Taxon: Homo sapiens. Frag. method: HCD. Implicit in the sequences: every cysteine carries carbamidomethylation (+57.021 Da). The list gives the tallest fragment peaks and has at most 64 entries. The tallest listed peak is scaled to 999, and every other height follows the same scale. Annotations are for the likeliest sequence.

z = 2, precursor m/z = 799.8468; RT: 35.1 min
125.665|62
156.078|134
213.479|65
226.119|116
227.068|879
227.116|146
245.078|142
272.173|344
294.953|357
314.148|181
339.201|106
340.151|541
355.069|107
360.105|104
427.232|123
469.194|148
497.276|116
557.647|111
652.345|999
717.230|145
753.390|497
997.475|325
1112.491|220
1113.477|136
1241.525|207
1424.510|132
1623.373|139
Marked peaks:
ion	m/z
y6	652.345
b2-H2O	227.068
b3-H2O	340.151
y7	753.390
y10	1112.491
y11	1241.525
y3	314.148
b4-H2O	469.194
y2	227.116
b2	245.078
y1	156.078
y4	427.232
PQ internal	226.119
PQLSA internal	497.276
EDD internal	360.105
Top hit: (ac)-SDLEDDETPQLSAH
Confidence in the match: 99%
Alternatives: none found
Monoisotopic mass: 1597.6744 Da
Error: +2.9 ppm
Source protein: EEF1A lysine methyltransferase 1 (EEF1AKMT1, Q8WVE0)
Species: Homo sapiens